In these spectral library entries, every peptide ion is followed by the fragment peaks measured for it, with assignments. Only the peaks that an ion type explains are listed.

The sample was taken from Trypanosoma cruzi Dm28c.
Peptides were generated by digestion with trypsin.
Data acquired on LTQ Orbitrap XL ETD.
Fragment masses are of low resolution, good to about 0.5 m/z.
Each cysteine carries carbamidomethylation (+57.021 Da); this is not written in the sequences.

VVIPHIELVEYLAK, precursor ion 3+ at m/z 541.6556
* 171.05,4 a2
* 199.04,4 b2
* 494.30,1 y4
* 608.00,20 y10^2+
* 623.31,2 y5
* 656.53,37 y11^2+
* 713.09,100 y12^2+
* 762.63,13 y13^2+
* 835.45,1 y7
* 964.46,1 y8
* 1077.57,1 y9
Probability correct: 99%

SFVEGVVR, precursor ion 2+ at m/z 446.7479
* 175.13,4 y1
* 207.08,44 a2
* 235.06,41 b2
* 274.19,5 y2
* 329.73,16 y6^2+
* 334.13,19 b3
* 373.32,4 y3
* 413.39,3 y4-NH3
* 414.41,1 y4-NH3 isotope
* 463.26,12 b4
* 464.31,1 b4 isotope
* 520.28,1 b5
* 559.35,63 y5
* 560.33,14 y5 isotope
* 619.34,4 b6
* 620.24,1 b6 isotope
* 658.42,100 y6
* 659.42,31 y6 isotope
* 718.39,3 b7
Probability correct: 99%

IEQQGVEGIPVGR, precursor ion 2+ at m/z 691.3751
* 371.20,3 b3
* 410.18,5 y4-H2O
* 428.23,100 y4
* 429.23,16 y4 isotope
* 524.29,5 y5-NH3
* 541.37,5 y5
* 561.33,14 y11-H2O^2+
* 598.33,26 y6
* 599.41,6 y6 isotope
* 638.26,10 b6-NH3
* 639.34,3 b6-NH3 isotope
* 655.17,18 b6
* 656.28,6 b6 isotope
* 727.38,28 y7
* 728.34,9 y7 isotope
* 784.26,7 b7
* 826.40,7 y8
* 883.41,20 y9
* 884.53,7 y9 isotope
* 936.41,9 b9-H2O
* 954.42,52 b9
* 955.43,19 b9 isotope
* 1011.58,8 y10
Probability correct: 99%

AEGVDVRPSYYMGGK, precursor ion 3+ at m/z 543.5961
* 201.02,4 b2
* 472.31,3 b5
* 579.28,11 y10^2+
* 637.00,29 y11^2+
* 686.61,11 y12^2+
* 715.04,100 y13^2+
* 779.56,5 y14^2+
Probability correct: 99%